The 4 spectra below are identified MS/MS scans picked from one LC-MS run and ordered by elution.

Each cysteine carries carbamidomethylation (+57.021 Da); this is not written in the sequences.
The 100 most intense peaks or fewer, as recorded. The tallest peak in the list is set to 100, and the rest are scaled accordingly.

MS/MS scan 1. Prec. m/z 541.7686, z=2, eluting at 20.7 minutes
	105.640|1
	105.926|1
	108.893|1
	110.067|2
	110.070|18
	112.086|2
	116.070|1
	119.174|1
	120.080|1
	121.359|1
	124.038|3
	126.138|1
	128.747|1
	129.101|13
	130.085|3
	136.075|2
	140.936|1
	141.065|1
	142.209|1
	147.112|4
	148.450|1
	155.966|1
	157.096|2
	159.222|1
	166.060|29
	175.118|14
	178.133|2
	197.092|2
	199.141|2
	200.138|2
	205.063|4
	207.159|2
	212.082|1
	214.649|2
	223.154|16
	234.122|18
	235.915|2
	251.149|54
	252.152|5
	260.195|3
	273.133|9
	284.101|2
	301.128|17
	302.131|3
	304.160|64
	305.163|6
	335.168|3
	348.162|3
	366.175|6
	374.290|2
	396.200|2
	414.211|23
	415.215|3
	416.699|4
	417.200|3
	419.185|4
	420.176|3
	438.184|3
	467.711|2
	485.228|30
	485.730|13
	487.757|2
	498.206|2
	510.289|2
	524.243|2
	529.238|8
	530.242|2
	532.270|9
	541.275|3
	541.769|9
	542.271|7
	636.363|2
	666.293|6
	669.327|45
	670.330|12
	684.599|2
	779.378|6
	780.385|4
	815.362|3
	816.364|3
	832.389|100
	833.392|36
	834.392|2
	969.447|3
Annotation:
ion	m/z
y6	832.389
y2	304.160
b2	251.149
y5	669.327
y6 13C	833.392
y7^2	485.228
b3	414.211
imm H	110.070
int(HY)	301.128
a2	223.154
y1	175.118
y7^2 13C	485.730
y5 13C	670.330
y4	532.270
int(HY-28)	273.133
p^2	541.769
int(YHID)	529.238
p^2 13C	542.271
b6	779.378
y2 13C	305.163
int(HID)	366.175
b2 13C	252.152
b6 13C	780.385
y3	419.185
y6^2	416.699
y7	969.447
b3 13C	415.215
y5^2	335.168
y6^2 13C	417.200
int(HYH)	438.184
int(HY) 13C	302.131
y6-17 13C	816.364
y6-17	815.362
imm Y	136.075
b3-18	396.200
int(YHID) 13C	530.242
y6 13C2	834.392
imm R-17	112.086
Sequence: IHYHIDER
Conf.: 99%
Modifications: none | Calculated mass: 1081.5305 Da | Matched intensity: 79% | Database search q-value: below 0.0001 | Measured neutral mass: 1081.523 Da

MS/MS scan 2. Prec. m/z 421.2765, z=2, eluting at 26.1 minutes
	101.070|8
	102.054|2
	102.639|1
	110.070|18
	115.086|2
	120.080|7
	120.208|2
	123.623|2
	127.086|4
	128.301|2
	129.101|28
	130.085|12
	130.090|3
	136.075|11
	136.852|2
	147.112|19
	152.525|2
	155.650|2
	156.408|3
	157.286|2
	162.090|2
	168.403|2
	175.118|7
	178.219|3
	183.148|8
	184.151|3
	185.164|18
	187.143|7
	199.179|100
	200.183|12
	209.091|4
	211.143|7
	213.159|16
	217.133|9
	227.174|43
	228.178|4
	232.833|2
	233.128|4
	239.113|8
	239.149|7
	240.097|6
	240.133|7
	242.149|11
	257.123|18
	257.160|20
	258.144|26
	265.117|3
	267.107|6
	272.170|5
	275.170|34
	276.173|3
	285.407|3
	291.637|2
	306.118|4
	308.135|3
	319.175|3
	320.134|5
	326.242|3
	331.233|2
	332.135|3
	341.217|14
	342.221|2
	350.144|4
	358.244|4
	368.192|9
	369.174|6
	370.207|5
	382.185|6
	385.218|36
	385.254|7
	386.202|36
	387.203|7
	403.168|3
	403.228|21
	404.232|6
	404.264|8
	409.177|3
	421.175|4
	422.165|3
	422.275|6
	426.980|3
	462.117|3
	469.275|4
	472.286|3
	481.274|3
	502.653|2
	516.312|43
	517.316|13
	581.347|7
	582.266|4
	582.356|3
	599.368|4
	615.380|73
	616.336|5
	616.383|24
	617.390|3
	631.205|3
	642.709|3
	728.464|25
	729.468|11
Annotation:
ion	m/z
a2	199.179
y5	615.380
y4	516.312
b2	227.174
y3-17	386.202
y3-18	385.218
y2	275.170
y1-18	129.101
y2-17	258.144
y6	728.464
y5 13C	616.383
y3	403.228
y2-18	257.160
y1	147.112
int(LV-28)	185.164
int(QQ)	257.123
int(LV)	213.159
int(VIQ)	341.217
y4 13C	517.316
y1-17	130.085
a2 13C	200.183
y6 13C	729.468
int(IQ)	242.149
imm Q	101.070
y3-17 13C	387.203
y3 13C	404.232
int(IQQ)	370.207
b2 13C	228.178
int(VIQQ)	469.275
y5 13C2	617.390
b3	326.242
y2 13C	276.173
int(VIQ) 13C	342.221
Sequence: ILVIQQK
Conf.: 99%
Modifications: none | Calculated mass: 840.5433 Da | Matched intensity: 70% | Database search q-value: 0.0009 | Measured neutral mass: 840.538 Da

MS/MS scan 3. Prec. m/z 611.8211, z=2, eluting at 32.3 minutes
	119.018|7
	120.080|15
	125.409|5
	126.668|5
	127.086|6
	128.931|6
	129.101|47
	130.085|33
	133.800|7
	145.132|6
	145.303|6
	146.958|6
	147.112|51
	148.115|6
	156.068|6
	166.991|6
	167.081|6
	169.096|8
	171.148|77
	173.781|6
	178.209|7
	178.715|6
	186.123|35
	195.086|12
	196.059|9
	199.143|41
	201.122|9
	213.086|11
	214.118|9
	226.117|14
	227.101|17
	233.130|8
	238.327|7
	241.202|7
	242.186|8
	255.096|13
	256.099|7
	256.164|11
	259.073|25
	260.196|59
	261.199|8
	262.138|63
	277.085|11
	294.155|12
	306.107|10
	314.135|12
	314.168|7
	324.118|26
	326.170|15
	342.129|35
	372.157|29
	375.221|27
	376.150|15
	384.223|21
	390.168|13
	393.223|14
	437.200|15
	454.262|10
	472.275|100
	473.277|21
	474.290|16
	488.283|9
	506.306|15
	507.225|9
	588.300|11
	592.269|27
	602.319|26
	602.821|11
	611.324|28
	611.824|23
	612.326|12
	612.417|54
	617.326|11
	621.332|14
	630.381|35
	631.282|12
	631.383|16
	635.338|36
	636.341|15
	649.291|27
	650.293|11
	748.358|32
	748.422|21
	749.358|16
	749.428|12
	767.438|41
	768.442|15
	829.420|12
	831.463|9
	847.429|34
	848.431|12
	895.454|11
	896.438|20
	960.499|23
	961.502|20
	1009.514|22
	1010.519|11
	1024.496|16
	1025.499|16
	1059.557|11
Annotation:
ion	m/z
y4	472.275
a2	171.148
y2	260.196
y1	147.112
y1-18	129.101
b2	199.143
y5	635.338
y1-17	130.085
int(EM[+15.9949]L-18)	372.157
y3	375.221
p^2	611.824
y8-64	960.499
y6	748.422
y4 13C	473.277
y8-64 13C	961.502
y8	1024.496
y8 13C	1025.499
y5 13C	636.341
int(VEM[+15.9949])	376.150
int(PDL)	326.170
int(EM[+15.9949]L)	390.168
y6 13C	749.428
p^2 13C	612.326
y7	895.454
y5-18	617.326
b5	588.300
y4-18	454.262
y7-64	831.463
y2-18	242.186
y2 13C	261.199
y1 13C	148.115
Sequence: VVEM[+15.9949]LYPDLK
Conf.: 99%
Modifications: oxidation on M4 | Calculated mass: 1221.6315 Da | Matched intensity: 43% | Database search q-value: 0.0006 | Measured neutral mass: 1221.628 Da

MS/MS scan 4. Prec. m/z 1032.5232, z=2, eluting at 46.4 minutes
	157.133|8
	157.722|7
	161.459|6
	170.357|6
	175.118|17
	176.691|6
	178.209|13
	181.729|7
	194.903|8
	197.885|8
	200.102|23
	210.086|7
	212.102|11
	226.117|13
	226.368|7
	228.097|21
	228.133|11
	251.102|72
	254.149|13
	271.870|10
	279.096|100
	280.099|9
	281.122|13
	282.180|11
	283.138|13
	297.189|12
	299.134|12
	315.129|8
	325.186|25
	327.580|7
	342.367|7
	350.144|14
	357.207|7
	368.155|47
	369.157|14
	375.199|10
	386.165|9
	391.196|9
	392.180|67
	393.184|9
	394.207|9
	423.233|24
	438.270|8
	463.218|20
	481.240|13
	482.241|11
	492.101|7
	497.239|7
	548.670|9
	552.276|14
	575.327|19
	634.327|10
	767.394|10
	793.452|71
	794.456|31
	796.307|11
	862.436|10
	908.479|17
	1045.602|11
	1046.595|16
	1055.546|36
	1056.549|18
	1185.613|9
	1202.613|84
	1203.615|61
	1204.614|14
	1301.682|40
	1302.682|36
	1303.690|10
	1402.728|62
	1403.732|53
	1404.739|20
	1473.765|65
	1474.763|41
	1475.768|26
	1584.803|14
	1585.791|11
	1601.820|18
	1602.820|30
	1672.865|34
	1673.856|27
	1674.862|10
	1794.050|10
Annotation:
ion	m/z
b2	279.096
y9	1202.613
a2	251.102
y6	793.452
b3	392.180
y12	1473.765
y11	1402.728
y9 13C	1203.615
y11 13C	1403.732
y12 13C	1474.763
y10	1301.682
y8	1055.546
y10 13C	1302.682
y14	1672.865
y6 13C	794.456
y13 13C	1602.820
y14 13C	1673.856
y12 13C2	1475.768
y3	423.233
int(AQ)	200.102
b4	463.218
y11 13C2	1404.739
y8 13C	1056.549
y13	1601.820
y1	175.118
y7	908.479
y13-17	1584.803
y4	552.276
y9 13C2	1204.614
y14 13C2	1674.862
y10 13C2	1303.690
int(VFF)	394.207
b3 13C	393.184
int(FDK)	391.196
b2 13C	280.099
Sequence: DYIAQATVFFDKIETFR
Conf.: 99%
Modifications: none | Calculated mass: 2063.0364 Da | Matched intensity: 69% | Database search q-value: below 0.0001 | Measured neutral mass: 2063.032 Da

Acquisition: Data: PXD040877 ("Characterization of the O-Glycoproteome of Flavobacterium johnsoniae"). This sample is of Flavobacterium johnsoniae UW101 origin. Sample details: strain: UW101; material: soluble fraction; extract: SDS-PAGE gel bands, trypsin digest. For digestion, trypsin was used. Mass spectrometer: Orbitrap Fusion Lumos.